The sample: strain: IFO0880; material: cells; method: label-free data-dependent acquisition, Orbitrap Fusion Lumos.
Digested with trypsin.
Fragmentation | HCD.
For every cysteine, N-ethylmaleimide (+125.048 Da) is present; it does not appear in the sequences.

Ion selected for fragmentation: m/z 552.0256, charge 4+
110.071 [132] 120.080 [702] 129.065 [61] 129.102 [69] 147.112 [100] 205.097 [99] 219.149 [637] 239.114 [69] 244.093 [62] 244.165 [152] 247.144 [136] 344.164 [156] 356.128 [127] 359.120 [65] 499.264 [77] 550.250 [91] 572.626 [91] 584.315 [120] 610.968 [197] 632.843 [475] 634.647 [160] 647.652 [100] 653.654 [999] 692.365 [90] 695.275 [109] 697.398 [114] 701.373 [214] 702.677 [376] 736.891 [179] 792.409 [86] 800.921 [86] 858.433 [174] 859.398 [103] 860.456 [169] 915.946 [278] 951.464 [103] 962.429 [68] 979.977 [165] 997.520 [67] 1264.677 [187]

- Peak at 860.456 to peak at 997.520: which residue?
  The match is histidine (H): gap 137.064, residue mass 137.059.

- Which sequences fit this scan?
  VFGADDQAHPAVHYLHNSVK - 0.99

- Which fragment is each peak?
  m/z 147.112: y1
m/z 584.315: y5
m/z 697.398: y6
m/z 860.456: y7
m/z 997.520: y8
m/z 499.264: y8^2
m/z 1264.677: y11
m/z 632.843: y11^2
m/z 701.373: y12^2
m/z 736.891: y13^2
m/z 800.921: y14^2
m/z 858.433: y15^2
m/z 572.626: y15^3
m/z 915.946: y16^2
m/z 610.968: y16^3
m/z 951.464: y17^2
m/z 634.647: y17^3
m/z 979.977: y18^2
m/z 653.654: y18^3
m/z 702.677: y19^3
m/z 247.144: b2
m/z 129.102: y1-H2O
m/z 692.365: y12-H2O^2
m/z 792.409: y14-NH3^2
m/z 219.149: a2
m/z 129.065: internal GA
m/z 205.097: internal FG
m/z 244.093: internal DQ
m/z 359.120: internal DDQ
m/z 110.071: imm H
m/z 120.080: imm F

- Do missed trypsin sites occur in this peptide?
  Zero missed sites.